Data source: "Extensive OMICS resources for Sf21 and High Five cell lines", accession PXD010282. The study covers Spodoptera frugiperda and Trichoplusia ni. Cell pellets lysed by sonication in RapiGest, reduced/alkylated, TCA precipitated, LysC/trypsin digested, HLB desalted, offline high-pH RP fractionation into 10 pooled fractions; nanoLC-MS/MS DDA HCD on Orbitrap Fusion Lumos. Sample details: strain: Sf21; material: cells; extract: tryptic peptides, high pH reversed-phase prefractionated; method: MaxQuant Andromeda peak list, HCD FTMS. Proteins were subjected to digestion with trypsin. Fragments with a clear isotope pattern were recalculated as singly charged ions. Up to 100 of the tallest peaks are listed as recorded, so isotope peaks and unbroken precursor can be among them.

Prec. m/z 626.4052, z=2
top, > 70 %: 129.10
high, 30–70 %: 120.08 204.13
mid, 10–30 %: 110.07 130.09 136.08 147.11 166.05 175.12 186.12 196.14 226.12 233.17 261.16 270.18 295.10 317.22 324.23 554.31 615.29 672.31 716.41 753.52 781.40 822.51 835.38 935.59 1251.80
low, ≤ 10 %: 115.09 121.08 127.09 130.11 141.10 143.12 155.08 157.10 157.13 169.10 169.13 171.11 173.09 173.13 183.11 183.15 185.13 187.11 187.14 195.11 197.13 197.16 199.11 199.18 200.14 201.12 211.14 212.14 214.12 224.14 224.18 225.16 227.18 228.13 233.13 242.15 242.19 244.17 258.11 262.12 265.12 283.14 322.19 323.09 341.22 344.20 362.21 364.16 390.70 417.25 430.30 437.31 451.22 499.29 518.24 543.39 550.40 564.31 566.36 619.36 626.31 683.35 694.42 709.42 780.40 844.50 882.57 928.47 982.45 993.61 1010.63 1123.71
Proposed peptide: KLQEPILLLGK
Probability correct: 99%
Next best: none close
Monoisotopic mass: 1250.7962 Da | Matched intensity: 32% | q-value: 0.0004 | Specificity: one end was not made by the enzyme
Assignments:
y1-H2O 129.10
y2 204.13
y1 147.11
y3 317.22
y7 753.52
y1-NH3 130.09
y2-H2O 186.12
b7 822.51
prec 1251.80
b8 935.59
y4 430.30
b6 709.42
y5 543.39
y2-NH3 187.11
b2-NH3 225.16
y1-H2O isotope 130.11
b2 242.19
y10 1123.71
b2-H2O 224.18
y9 1010.63
y8 882.57
b4 499.29